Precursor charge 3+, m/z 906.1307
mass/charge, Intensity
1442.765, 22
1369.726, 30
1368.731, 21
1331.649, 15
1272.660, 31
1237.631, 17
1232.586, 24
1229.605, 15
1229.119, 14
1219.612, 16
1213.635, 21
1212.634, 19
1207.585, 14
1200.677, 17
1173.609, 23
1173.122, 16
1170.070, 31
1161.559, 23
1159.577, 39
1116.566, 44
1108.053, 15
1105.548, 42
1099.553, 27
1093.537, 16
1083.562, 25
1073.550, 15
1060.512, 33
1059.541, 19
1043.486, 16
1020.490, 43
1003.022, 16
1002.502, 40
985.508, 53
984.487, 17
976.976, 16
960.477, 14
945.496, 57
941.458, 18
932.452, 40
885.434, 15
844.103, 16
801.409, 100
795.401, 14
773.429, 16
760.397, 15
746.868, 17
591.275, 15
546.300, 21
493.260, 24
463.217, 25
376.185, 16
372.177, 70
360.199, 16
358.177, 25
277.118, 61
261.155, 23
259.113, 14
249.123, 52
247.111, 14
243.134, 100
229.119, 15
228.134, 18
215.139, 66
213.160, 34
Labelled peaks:
y2: 261.155
y3: 376.185
y4: 463.217
y5: 591.275
y7: 801.409
y8: 932.452
y9: 1060.512
y10: 1159.577
y11: 1272.660
y13: 1442.765
y17^2+: 945.496
y19^2+: 1059.541
y20^2+: 1116.566
y21^2+: 1173.122
y22^2+: 1237.631
b2: 243.134
b3: 372.177
b12: 1331.649
y3-18: 358.177
y9-17: 1043.486
y12-17: 1368.731
y20-17^2+: 1108.053
y22-17^2+: 1229.119
b9-18: 1020.490
b22-18^2+: 1219.612
a2: 215.139
int(IV): 213.160
int(LN): 228.134
y12-17 M+1: 1369.726
Assignment: LEELNNNPNVHGIIVQMPLQSDNK - 99%
Mods: none | Molecular formula: C116H190N34O39S | Explained intensity: 55% | Cleavages seen: 16 of 23 | From protein: C-1-tetrahydrofolate synthase, cytoplasmic (PSYICH_LOCUS15104, A0A9P0GLG2) | Position in protein: 116-139 | Organism: Psylliodes chrysocephalus
Looks chimeric with: EFVEGLSAGLNHEVTEGGDNLSVGQR/3 at m/z 905.44, with b2 277.118, y3 360.199, y5 546.300, y7 773.429, y10 1002.502, y12 1232.586

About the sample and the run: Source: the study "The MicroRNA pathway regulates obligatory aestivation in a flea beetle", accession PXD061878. The analysed material came from Psylliodes chrysocephalus. The sample was digested using trypsin. Spectra from Q Exactive, fragmentation method HCD.